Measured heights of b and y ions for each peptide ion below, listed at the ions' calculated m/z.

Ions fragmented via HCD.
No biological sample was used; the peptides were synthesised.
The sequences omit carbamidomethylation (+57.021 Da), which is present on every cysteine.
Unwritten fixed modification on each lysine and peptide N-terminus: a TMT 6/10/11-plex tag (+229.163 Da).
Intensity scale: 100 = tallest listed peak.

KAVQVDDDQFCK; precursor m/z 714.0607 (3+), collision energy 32
268.657	4	y2(2+)
294.218	6	b1(2+)
329.736	14	b2(2+)
342.191	4	y3(2+)
376.276	27	y1
379.270	38	b3(2+)
443.300	69	b4(2+)
492.834	31	b5(2+)
536.306	56	y2
550.347	70	b6(2+)
587.428	6	b1
607.861	58	b7(2+)
658.465	5	b2
665.374	100	b8(2+)
683.375	47	y3
729.404	60	b9(2+)
757.534	9	b3
802.938	19	b10(2+)
811.433	30	y4
882.953	5	b11(2+)
885.592	8	b4
926.460	21	y5
1041.487	21	y6
1099.688	4	b6
1156.514	19	y7
1214.714	3	b7
1255.583	9	y8
1329.741	7	b8
1383.641	5	y9
1457.800	2	b9
1482.710	2	y10
1553.747	2	y11
1604.868	1	b10

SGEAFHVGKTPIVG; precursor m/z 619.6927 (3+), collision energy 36
175.108	3	y2
317.202	2	b1
385.245	5	y4
429.719	79	b6(2+)
479.253	10	b7(2+)
486.292	5	y5
500.324	5	y8(2+)
503.266	17	b3
507.764	8	b8(2+)
568.853	8	y9(2+)
574.303	38	b4
686.393	9	b9(2+)
721.372	100	b5
736.917	8	b10(2+)
843.550	3	y6
858.431	9	b6
900.572	31	y7
999.640	13	y8

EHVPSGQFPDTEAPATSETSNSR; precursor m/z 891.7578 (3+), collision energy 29
175.119	3	y1
262.151	1	y2
298.174	2	b3(2+)
346.700	1	b4(2+)
359.213	5	b1
390.216	2	b5(2+)
418.727	4	b6(2+)
463.226	3	y4
482.756	37	b7(2+)
496.272	26	b2
525.247	8	y10(2+)
556.290	16	b8(2+)
560.765	2	y11(2+)
564.274	8	y5
595.340	71	b3
662.330	6	b10(2+)
693.316	4	y6
712.854	3	b11(2+)
777.375	7	b12(2+)
779.425	3	b5
780.348	11	y7
781.850	3	y15(2+)
812.894	5	b13(2+)
836.446	7	b6
881.396	15	y8
952.433	10	y9
964.505	24	b7
1049.486	100	y10
1111.573	31	b8
1120.523	28	y11
1249.566	10	y12
1323.653	2	b10
1350.613	12	y13
1465.640	6	y14
1553.743	3	b12
1562.693	28	y15
1624.781	4	b13
1709.761	1	y16

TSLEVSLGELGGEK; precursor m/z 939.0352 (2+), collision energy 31
331.218	29	b1
376.276	54	y1
418.250	25	b2
505.318	8	y2
531.334	29	b3
562.340	21	y3
619.361	54	y4
660.377	100	b4
732.445	54	y5
759.445	75	b5
846.477	46	b6
861.488	21	y6
918.509	88	y7
959.561	38	b7
1016.583	17	b8
1031.593	33	y8
1118.625	100	y9
1145.625	54	b9
1217.694	50	y10
1258.709	29	b10
1315.731	17	b11
1346.736	33	y11
1372.752	8	b12
1459.821	17	y12
1501.795	21	b13
1546.853	33	y13

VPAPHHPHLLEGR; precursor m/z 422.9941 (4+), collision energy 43
175.119	12	y1
232.140	28	y2
329.239	100	b1
361.183	14	y3
362.709	5	y6(2+)
366.224	3	b5(2+)
411.235	1	y7(2+)
426.291	8	b2
434.753	3	b6(2+)
474.267	21	y4
483.280	1	b7(2+)
497.328	38	b3
587.351	13	y5
594.381	2	b4
724.410	4	y6
731.440	9	b5
821.463	13	y7
868.499	1	b6

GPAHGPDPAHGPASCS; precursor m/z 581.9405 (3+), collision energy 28
106.050	5	y1
266.081	13	y2
296.674	26	b4(2+)
325.185	26	b5(2+)
353.113	5	y3
373.711	2	b6(2+)
431.224	100	b7(2+)
442.190	3	y9(2+)
455.282	15	b3
515.269	9	b9(2+)
521.202	7	y5
548.230	5	y11(2+)
576.741	9	y12(2+)
578.224	11	y6
583.799	22	b10(2+)
592.340	19	b4
612.310	14	b11(2+)
649.362	7	b5
660.836	2	b12(2+)
696.354	19	b13(2+)
715.283	5	y7
739.871	9	b14(2+)
819.886	2	b15(2+)
861.442	6	b7
883.373	31	y9
998.400	2	y10
1095.452	4	y11
1152.474	8	y12

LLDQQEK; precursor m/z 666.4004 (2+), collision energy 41
343.254	82	b1
376.276	59	y1
456.338	27	b2
505.318	30	y2
571.365	100	b3
633.377	21	y3
699.424	21	b4
761.435	33	y4
827.482	14	b5
876.462	22	y5
956.525	12	b6
989.547	20	y6

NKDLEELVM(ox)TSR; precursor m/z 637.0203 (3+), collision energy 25
175.119	10	y1
262.151	2	y2
344.213	2	b1
351.239	5	b2(2+)
408.753	100	b3(2+)
465.295	12	b4(2+)
510.234	2	y4
529.816	18	b5(2+)
594.337	25	b6(2+)
650.879	20	b7(2+)
700.414	22	b8(2+)
722.387	8	y6
773.931	8	b9(2+)
783.424	2	y11(2+)
824.455	5	b10(2+)
851.429	8	y7
867.971	10	b11(2+)
980.472	5	y8
1093.556	30	y9